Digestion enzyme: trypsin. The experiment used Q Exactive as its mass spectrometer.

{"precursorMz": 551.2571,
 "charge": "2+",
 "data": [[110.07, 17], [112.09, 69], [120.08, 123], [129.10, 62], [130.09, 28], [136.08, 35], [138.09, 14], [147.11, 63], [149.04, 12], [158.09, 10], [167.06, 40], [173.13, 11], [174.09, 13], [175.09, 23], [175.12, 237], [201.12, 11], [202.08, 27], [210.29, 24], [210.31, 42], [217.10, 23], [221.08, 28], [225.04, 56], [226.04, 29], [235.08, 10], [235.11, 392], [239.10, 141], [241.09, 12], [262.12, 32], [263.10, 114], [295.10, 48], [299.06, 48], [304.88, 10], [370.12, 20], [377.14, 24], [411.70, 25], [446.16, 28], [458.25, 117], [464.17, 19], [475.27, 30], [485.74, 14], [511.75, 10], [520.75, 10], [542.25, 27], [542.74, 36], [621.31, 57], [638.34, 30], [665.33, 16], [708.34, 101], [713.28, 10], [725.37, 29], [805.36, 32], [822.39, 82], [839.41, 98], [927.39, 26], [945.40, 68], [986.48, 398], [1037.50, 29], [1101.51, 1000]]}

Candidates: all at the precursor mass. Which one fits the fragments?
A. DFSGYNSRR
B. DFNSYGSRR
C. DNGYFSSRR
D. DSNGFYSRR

Which one? B, DFNSYGSRR. b and y ions matched: 5 for A, 10 for B, 3 for C and 3 for D.

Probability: 99%
Peak identities: imm. R-NH3 at 112.09, imm. F at 120.08, imm. Y at 136.08, y1-NH3 at 158.09, int NS-CO at 174.09, y1 at 175.12, int NS at 202.08, a2 at 235.11, int FN at 262.12, b2 at 263.10, b3 at 377.14, y7-NH3^2+ at 411.70, b4-H2O at 446.16, y4-NH3 at 458.25, b4 at 464.17, y4 at 475.27, p-H2O^2+ at 542.25, p-NH3^2+ at 542.74, y5-NH3 at 621.31, y5 at 638.34, y6-NH3 at 708.34, y6 at 725.37, y7-NH3 at 822.39, y7 at 839.41, b8 at 927.39, y8 at 986.48, p at 1101.51